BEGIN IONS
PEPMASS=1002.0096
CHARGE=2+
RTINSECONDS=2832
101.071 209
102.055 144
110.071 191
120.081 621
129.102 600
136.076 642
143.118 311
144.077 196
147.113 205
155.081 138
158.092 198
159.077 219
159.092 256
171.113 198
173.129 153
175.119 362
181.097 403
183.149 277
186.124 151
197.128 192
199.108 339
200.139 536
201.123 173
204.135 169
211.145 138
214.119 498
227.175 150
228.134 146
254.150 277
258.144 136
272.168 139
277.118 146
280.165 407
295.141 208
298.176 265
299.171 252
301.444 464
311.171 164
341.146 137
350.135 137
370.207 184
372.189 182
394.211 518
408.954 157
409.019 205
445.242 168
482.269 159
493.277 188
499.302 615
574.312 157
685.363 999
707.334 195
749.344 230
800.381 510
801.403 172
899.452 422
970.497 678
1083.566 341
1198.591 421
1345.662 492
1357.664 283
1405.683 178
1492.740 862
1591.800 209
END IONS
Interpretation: no confident match
Observed mass: 2002.005 Da

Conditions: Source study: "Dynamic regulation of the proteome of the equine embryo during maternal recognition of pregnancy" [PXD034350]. Material from Equus caballus was analysed. The sample: material: embryo (conceptus). Protease for the digest: trypsin. Instrument: Q Exactive HF; fragmentation: HCD.